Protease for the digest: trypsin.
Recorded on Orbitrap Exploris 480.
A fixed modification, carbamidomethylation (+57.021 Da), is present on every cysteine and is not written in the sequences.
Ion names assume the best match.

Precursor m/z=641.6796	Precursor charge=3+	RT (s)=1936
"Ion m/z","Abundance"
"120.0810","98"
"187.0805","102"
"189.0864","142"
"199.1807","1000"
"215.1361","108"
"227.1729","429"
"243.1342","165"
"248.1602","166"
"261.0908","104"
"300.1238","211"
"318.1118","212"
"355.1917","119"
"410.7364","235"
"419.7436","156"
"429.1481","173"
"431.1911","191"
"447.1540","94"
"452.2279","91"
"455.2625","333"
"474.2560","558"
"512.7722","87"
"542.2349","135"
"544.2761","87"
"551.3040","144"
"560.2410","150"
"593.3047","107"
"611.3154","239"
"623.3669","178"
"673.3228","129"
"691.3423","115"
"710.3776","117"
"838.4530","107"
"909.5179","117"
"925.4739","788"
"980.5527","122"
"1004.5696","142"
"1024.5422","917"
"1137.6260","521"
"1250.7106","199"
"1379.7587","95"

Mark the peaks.
199.1807,a2
1024.5422,y9
925.4739,y8
474.2560,y4
1137.6260,y10
227.1729,b2
611.3154,y5
318.1118,EGM internal
1250.7106,y11
248.1602,y2
243.1342,LE internal
673.3228,b6
980.5527,b9-H2O
710.3776,y6
593.3047,y5-H2O
261.0908,ME internal
1379.7587,y12
447.1540,EGME internal
452.2279,SQVH internal
544.2761,b5
512.7722,y9^2

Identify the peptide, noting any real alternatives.
LLEGMELIVSQVHPETK
Confidence: 99%

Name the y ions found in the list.
y2, y4, y5, y6, y8, y9, y10, y11 and y12.

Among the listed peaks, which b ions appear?
b2, b5 and b6.

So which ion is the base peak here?
The peak at m/z 199.1807 is a2: the first 2 residues (LL), charge 1+, minus CO.

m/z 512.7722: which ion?
Identity of m/z 512.7722: y9^2 - the last 9 residues (VSQVHPETK), charge 2+.